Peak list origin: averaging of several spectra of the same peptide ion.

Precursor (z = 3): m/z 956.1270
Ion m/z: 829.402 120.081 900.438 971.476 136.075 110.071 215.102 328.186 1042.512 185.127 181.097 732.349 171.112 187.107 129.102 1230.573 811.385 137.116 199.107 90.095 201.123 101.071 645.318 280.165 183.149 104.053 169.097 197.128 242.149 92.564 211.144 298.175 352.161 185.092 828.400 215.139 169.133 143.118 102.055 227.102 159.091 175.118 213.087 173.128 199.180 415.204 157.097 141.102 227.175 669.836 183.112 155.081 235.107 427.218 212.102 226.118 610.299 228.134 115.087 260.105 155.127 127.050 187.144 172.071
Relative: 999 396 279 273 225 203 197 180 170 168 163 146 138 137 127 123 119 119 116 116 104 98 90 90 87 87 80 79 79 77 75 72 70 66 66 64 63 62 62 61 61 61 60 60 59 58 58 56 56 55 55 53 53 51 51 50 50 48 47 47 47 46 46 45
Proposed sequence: GNPTVEAEVHLEGGFVGMAAAPSGASTGSR(+10.01)
Conf.: 90%
Modified residues: a heavy SILAC label on R30; Molecular formula: C114[13C]6H190N32[15N]4O43S; Calculated mass: 2865.3591 Da; Share of listed intensity explained: 64%; Organism: Escherichia coli; Order not shown by the fragments: G1-N2, P3-V16, G17-M18, G24-S29
What each peak is: 102.055 [imm(E)], 104.053 [imm(M)], 110.071 [imm(H)], 120.081 [imm(F)], 129.102 [internal VG-CO], 141.102 [internal AP-CO], 157.097 [internal VG], 169.097 [internal AP], 171.112 [internal PT-CO], 172.071 [b2], 173.128 [internal TV-CO], 181.097 [internal PT-H2O], 183.112 [internal TV-H2O], 185.092 [internal PS], 185.127 [y1], 199.107 [internal PT], 201.123 [internal TV], 212.102 [internal NP], 260.105 [internal GMA], 280.165 [internal PTV-H2O], 298.175 [internal PTV], 352.161 [b4-H2O], 415.204 [y9 2+], 427.218 [internal PTVE], 645.318 [y7], 732.349 [y8], 811.385 [y9-H2O], 829.402 [y9], 900.438 [y10], 971.476 [y11], 1042.512 [y12], 1230.573 [y14]

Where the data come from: In terms of species, the sample is from Escherichia coli. Fragmentation | HCD.